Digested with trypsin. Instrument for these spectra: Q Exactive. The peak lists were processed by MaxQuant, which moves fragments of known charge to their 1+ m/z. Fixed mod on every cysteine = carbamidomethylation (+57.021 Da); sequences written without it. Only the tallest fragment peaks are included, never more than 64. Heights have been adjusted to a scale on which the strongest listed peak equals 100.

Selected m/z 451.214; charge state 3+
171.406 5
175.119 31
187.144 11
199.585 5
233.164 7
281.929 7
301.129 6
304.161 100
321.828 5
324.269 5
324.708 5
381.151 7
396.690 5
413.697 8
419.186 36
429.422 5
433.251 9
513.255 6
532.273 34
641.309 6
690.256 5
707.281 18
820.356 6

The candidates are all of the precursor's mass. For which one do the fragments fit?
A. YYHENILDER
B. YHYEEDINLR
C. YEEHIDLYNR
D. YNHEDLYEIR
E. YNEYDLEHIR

The answer is A, YYHENILDER.

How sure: 0.99
Labelled peaks:
175.119: y1
301.129: int(YH)
304.161: y2
381.151: int(HEN)
419.186: y3
513.255: y8^2
532.273: y4
690.256: b5-NH3
707.281: b5
820.356: b6